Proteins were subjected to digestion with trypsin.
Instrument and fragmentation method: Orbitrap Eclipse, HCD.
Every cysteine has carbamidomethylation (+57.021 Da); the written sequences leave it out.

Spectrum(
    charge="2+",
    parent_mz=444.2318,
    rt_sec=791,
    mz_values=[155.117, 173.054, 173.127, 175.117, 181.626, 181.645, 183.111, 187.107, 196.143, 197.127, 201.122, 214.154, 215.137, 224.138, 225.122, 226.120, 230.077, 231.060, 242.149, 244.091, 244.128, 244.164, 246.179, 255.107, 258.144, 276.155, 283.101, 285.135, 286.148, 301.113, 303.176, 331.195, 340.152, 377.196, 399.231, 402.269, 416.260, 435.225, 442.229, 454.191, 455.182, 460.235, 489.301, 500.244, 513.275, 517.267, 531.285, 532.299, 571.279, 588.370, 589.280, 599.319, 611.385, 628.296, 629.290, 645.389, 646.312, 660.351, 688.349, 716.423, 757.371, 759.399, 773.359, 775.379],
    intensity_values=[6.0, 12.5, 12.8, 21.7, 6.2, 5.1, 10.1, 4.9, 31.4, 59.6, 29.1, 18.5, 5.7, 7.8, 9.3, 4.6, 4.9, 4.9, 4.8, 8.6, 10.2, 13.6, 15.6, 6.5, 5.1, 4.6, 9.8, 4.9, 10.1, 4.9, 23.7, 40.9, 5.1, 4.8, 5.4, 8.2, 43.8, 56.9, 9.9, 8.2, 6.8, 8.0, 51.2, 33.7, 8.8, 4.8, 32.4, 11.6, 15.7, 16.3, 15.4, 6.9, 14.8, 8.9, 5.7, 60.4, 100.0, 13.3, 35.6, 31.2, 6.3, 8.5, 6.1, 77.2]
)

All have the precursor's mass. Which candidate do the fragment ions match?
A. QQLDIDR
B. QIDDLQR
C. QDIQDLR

B, namely QIDDLQR.

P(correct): 99%
Fragment matches: y5 (646.312), precursor-18^2 (435.225), y3 (416.260), y4 (531.285), y2 (303.176), y1 (175.117), a2 (214.154), y2-17 (286.148), b2-17 (225.122), y5-18 (628.296), y4-18 (513.275), y6 (759.399), b4-18 (454.191), b2-18 (224.138), y5-17 (629.290), y3-17 (399.231), b3-17 (340.152), b2 (242.149)
Likely interfering peptide: GDAGVSGVVK (2+), giving b2 (173.054), b3 (244.091), y2 (246.179), b4 (301.113), y4 (402.269), y5 (489.301), y6 (588.370), y7 (645.389), y8 (716.423)